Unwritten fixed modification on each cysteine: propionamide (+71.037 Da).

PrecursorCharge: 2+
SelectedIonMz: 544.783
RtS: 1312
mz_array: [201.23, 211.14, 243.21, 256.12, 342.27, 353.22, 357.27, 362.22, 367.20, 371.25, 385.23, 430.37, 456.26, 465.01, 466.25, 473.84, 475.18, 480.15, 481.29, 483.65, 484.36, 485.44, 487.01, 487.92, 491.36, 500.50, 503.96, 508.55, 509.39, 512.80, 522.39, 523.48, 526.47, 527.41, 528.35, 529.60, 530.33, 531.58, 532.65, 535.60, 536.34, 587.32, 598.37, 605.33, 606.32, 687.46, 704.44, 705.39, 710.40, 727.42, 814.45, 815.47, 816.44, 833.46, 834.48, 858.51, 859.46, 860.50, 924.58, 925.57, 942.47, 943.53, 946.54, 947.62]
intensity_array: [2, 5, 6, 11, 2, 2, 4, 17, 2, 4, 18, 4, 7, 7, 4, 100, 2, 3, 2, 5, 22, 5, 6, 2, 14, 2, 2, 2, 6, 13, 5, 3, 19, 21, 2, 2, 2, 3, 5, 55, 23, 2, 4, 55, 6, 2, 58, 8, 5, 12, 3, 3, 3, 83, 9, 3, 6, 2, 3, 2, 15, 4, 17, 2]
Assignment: AAIEVNESQK
Match confidence: confident
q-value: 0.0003; Protein's organism: Clostridioides difficile; Observed mass: 1087.551 Da
Annotated peaks:
362.22  y3
491.36  y4
605.33  y5
704.44  y6
833.46  y7
946.54  y8
473.84  y8++
509.39  y9++
256.12  b3
385.23  b4
484.36  b5
598.37  b6
727.42  b7
814.45  b8
942.47  b9
587.32  y5-H2O
815.47  y7-H2O
367.20  b4-H2O
710.40  b7-NH3
924.58  b9-H2O
357.27  a4
535.60  precursor-H2O++
485.44  b5 13C
606.32  y5 13C
705.39  y6 13C
834.48  y7 13C
943.53  b9 13C
947.62  y8 13C

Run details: Origin (species): Clostridioides difficile 630. Recorded for this sample: strain: 630Δerm; material: cells; extract: cytosolic protein fraction; medium: brain heart infusion (BHI) complex medium; time: late exponential phase; internal standard: 15N-labelled cells grown on 15N-CDCM. The protease here was trypsin. The instrument in this experiment was LTQ Orbitrap Velos; ions were fragmented by CID. The fragment scans are low resolution (about ±0.5 m/z).